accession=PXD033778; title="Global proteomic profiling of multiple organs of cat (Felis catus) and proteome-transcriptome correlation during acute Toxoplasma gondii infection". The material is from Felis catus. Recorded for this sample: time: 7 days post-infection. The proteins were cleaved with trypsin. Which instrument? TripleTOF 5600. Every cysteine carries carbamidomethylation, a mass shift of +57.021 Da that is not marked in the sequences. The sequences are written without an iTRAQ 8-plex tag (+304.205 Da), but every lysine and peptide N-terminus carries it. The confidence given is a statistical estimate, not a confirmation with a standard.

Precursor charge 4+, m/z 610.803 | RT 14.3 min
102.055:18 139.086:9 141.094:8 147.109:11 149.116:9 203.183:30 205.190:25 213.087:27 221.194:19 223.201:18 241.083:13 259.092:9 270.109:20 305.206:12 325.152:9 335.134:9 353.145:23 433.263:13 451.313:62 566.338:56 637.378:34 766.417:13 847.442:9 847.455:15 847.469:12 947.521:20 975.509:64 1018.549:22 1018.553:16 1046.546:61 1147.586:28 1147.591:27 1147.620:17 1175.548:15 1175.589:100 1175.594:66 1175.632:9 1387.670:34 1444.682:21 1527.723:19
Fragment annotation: y1 +K (451.313), y2 +D (566.338), y3 +A (637.378), y4 +E (766.417), b1 +Q (433.263), b4 +REE (847.455), b5 +Q (975.509), b6 +A (1046.546), b7 +E (1175.594), b9 +PD (1387.670), b10 +G (1444.682), b11-H2O (1527.723), a6 (1018.549), a7 (1147.591), internal-PD (213.087), internal-EE-H2O (241.083), internal-EE (259.092), internal-PDG (270.109), imm(E) (102.055)
Best match: QREEQAEPDGTEEADK (prob. 0.99)
Monoisotopic mass: 2439.1975 Da; Matched intensity: 59%; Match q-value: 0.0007; Neutral mass: 2439.183 Da